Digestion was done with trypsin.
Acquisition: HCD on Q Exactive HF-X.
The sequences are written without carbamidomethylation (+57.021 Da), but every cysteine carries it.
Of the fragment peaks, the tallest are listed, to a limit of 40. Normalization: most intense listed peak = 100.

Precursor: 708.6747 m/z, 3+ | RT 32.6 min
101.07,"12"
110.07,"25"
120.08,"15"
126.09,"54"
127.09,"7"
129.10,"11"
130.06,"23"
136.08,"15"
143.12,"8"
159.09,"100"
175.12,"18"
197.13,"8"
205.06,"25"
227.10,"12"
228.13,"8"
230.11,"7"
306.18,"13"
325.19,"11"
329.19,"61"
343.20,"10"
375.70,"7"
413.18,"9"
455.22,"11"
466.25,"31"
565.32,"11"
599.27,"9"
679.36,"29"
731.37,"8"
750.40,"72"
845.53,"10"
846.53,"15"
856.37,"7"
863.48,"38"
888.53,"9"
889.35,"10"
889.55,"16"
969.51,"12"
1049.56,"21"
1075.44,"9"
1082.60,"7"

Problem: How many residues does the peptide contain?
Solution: It has 19 residues.

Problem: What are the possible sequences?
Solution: M[Oxidation]GSGK[Acetyl]GSPEWWIANVHPGR
Confidence: 99%

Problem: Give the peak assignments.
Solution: 110.07 immonium H, 126.09 immonium K(ac)-NH3, 143.12 immonium K(ac), 159.09 immonium W, 175.12 y1, 205.06 b2, 227.10 internal PE, 228.13 internal GK[Acetyl], 329.19 y3, 375.70 y7^2, 413.18 internal PEW, 455.22 b5-CH4SO, 466.25 y4, 565.32 y5, 679.36 y6, 731.37 y12^2, 750.40 y7, 863.48 y8, 1049.56 y9, 1075.44 b10

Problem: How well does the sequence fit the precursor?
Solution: The theoretical value, m/z 708.6742, yields a relative error of +0.7 ppm.

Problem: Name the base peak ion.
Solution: Peak at m/z 159.09, assigned immonium W: the immonium ion of tryptophan.

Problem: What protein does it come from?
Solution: Large ribosomal subunit protein uL16 (rplP, Q9L0D3), residues 83 to 101.